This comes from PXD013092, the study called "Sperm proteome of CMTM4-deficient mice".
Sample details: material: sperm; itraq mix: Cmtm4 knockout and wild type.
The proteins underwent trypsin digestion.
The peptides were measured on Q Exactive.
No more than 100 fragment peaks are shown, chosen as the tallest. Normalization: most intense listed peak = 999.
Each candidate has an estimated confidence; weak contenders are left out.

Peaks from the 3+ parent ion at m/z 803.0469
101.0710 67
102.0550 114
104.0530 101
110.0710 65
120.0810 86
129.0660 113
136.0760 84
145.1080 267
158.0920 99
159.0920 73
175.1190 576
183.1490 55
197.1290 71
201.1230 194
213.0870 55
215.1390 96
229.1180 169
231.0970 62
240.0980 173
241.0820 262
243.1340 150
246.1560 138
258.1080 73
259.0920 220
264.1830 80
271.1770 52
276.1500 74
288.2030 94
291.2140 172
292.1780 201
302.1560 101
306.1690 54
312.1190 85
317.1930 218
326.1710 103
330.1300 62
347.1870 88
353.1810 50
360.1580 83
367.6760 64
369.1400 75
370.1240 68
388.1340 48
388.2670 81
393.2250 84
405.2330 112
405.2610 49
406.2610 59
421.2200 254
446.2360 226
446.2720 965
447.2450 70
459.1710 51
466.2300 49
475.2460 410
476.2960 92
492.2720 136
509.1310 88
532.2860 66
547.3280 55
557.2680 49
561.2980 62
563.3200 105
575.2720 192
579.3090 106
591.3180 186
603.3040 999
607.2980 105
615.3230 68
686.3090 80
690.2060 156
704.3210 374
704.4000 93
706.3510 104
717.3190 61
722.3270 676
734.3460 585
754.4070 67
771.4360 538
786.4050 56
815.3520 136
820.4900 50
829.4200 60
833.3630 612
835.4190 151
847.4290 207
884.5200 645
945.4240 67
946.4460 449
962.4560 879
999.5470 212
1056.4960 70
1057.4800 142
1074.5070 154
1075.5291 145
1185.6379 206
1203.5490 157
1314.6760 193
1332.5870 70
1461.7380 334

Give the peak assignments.
175.1190 y1 +R; 246.1560 y2 +A; 317.1930 y3 +A; 446.2360 y4 +E; 704.3210 y6 +EE; 833.3630 y7 +E; 946.4460 y8 +L; 1074.5070 y9 +Q; 1203.5490 y10 +E; 1332.5870 y11 +E; 276.1500 b1 +(itraq4)-M; 347.1870 b2 +A; 475.2460 b3 +Q; 603.3040 b4 +Q; 734.3460 b5 +M; 847.4290 b6 +L; 962.4560 b7 +D; 158.0920 y1-NH3; 557.2680 y5-H2O; 686.3090 y6-H2O; 815.3520 y7-H2O; 1056.4960 y9-H2O; 1057.4800 y9-NH3; 717.3190 b5-NH3; 829.4200 b6-H2O; 945.4240 b7-NH3; 706.3510 a5; 201.1230 int. LD-CO; 215.1390 int. LE-CO; 229.1180 int. LD; 231.0970 int. EE-CO; 240.0980 int. EQ-H2O; 241.0820 int. EE-H2O; 243.1340 int. LE; 258.1080 int. EQ; 259.0920 int. EE; 312.1190 int. EEA-H2O; 330.1300 int. EEA; 360.1580 int. MLD; 370.1240 int. EEE-H2O; 388.1340 int. EEE; 459.1710 int. EEEA; 101.0710 imm(Q); 102.0550 imm(E); 104.0530 imm(M); 145.1080 whole tag

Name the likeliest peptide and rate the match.
(itraq4)-MAQQMLDLEEQLEEEEAAR, probability 0.99

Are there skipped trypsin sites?
No missed sites.

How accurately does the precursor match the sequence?
Against the calculated m/z of 803.0461, the error is +1.0 ppm.

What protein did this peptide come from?
Myosin-11 (Myh11, O08638), residues 948 to 966.

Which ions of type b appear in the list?
b1, b2, b3, b4, b5, b6 and b7.